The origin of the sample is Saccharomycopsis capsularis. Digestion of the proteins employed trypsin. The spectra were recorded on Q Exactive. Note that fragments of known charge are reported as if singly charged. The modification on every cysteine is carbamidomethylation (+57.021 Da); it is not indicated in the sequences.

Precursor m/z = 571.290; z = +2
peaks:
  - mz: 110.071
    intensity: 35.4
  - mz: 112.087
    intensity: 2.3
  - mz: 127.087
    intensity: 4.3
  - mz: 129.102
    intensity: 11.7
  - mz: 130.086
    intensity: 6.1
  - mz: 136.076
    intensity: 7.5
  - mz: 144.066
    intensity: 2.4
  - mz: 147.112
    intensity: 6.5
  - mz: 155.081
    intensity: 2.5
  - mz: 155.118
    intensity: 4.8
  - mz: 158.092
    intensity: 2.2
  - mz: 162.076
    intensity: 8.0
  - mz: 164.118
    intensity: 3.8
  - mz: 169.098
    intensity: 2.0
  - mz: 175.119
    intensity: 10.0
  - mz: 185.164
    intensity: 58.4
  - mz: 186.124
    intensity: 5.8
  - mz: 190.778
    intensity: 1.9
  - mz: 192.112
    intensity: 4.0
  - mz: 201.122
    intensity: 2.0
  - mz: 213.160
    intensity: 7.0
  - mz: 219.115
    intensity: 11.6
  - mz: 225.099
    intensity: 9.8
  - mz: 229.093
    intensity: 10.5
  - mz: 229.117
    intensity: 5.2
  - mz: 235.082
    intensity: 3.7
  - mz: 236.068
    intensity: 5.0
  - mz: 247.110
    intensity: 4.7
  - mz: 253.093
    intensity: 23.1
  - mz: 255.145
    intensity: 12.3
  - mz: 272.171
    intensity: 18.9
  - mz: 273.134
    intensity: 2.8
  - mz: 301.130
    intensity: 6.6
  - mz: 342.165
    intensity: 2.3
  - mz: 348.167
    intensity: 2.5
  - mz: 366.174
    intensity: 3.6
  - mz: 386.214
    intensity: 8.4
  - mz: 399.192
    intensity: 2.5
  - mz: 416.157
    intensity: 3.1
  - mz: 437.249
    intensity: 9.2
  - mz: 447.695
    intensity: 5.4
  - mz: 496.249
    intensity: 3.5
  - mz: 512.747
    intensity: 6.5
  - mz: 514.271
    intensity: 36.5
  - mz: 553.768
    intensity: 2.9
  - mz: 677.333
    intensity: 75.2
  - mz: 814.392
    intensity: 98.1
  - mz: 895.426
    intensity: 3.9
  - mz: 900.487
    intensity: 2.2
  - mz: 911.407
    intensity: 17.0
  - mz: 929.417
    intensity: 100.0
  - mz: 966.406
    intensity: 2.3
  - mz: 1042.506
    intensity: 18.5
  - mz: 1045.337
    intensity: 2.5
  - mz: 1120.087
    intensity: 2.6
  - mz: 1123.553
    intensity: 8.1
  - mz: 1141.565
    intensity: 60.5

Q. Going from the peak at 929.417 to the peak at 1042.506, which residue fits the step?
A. Gap 113.089: leucine or isoleucine (L/I), residue mass 113.084.

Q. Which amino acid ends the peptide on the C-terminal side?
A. It is arginine (R).

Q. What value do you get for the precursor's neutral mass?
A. Multiplying (m/z − 1.00728) by 2 gives a neutral mass of 1140.565 Da.

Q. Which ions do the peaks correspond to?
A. 175.12: y1 +R; 272.17: y2 +P; 386.21: y3 +N; 514.27: y4 +Q; 677.33: y5 +Y; 814.39: y6 +H; 929.42: y7 +D; 1042.51: y8 +I; 213.16: b2 +VI; 158.09: y1-NH3; 255.15: y2-NH3; 911.41: y7-H2O; 512.75: y8-H2O^2; 185.16: a2; 1141.57: precursor; 201.12: int(ID-CO); 225.10: int(DH-CO); 229.12: int(ID); 253.09: int(DH); 273.13: int(HY-CO); 301.13: int(HY); 366.17: int(IDH); 416.16: int(DHY); 110.07: Imm-H; 112.09: Imm-R-NH3; 136.08: Imm-Y

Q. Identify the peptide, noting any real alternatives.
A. VIDHYQNPR
Certainty: 0.99

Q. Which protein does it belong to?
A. Iron-sulfur cluster assembly protein (DASC09_026050, A0AAV5QL73, Saccharomycopsis crataegensis), residues 50 to 58.

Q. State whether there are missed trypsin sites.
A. There are none.